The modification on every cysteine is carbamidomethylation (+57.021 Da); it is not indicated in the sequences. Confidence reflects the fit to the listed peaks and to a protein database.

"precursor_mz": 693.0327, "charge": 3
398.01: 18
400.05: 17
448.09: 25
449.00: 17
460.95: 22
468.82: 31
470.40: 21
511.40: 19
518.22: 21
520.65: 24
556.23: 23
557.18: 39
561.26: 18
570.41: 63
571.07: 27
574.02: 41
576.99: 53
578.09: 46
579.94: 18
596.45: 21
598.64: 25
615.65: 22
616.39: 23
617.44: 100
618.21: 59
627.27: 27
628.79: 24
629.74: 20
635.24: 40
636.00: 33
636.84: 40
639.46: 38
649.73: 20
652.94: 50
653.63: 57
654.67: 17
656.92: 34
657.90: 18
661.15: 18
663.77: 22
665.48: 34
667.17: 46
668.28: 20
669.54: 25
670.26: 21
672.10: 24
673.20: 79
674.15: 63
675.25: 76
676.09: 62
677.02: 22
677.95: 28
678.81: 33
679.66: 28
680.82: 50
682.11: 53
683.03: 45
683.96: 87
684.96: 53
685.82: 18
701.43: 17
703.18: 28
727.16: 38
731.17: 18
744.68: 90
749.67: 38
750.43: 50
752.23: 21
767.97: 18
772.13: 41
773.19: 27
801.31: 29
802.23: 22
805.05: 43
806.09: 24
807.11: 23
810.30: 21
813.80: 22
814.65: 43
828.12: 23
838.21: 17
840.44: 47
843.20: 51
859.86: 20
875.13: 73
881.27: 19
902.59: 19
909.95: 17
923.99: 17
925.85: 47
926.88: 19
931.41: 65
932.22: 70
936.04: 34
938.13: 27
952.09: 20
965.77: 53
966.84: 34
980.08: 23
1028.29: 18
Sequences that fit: {"AVLNPM(+15.99)AAM(+15.99)FGGIVGQEVLK": "90%"}
Formula: C92H153N23O27S2
Intensity explained: 9%
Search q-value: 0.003
Residues whose order the peaks leave open: A1-N4, P5-M9, F10-I13, Q16-K20
What each peak is: {"616.39": "y5", "673.20": "y6", "574.02": "y11^2", "840.44": "y16^2", "931.41": "b9", "653.63": "b13^2"}

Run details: The peptides come from proteins digested with trypsin. Peptides were fragmented with CID. Fragment tolerance: 0.5 m/z.